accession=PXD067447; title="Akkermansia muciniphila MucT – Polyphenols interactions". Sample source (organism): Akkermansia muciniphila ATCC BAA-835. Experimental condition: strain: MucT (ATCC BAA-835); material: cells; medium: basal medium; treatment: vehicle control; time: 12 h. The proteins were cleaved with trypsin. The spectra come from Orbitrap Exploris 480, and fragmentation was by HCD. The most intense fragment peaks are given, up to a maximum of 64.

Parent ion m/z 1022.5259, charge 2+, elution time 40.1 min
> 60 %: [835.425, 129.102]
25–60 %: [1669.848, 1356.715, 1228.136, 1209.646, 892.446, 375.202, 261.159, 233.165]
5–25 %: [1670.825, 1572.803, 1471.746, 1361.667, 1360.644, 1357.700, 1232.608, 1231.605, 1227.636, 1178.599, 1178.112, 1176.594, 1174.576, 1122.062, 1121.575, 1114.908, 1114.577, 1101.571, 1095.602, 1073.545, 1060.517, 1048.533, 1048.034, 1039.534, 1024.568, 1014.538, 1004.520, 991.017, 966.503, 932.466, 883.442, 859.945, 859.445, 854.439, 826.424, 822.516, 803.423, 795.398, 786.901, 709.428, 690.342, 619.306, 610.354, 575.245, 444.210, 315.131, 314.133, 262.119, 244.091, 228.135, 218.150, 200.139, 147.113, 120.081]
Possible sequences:
- IFNPTDFNASDIVSTFKK (confidence 0.99)
Molecular formula: C94H142N22O29; Monoisotopic mass: 2043.0313 Da; Matched intensity: 55%; Protein match: alpha-L-fucosidase (Amuc_0392, B2UNB9); Protein's organism: Akkermansia muciniphila; Measured neutral mass: 2043.037 Da; Residues whose order the peaks leave open: I1-F2, S10-D11, S14-K17
Assigned peaks:
- y1-H2O, 129.102
- y15^2+, 835.425
- y16^2+, 892.446
- y15, 1669.848
- y11, 1209.646
- b2, 261.159
- a2, 233.165
- b3, 375.202
- y12, 1356.715
- y10, 1095.602
- y9, 1024.568
- y5, 610.354
- F immonium, 120.081
- y13, 1471.746
- y15-H2O^2+, 826.424
- int. FN, 262.119
- y1, 147.113
- y14^2+, 786.901
- y6, 709.428
- int. PTD, 314.133
- y14, 1572.803
- y7, 822.516
- y16-H2O^2+, 883.442
- int. PTDFN, 575.245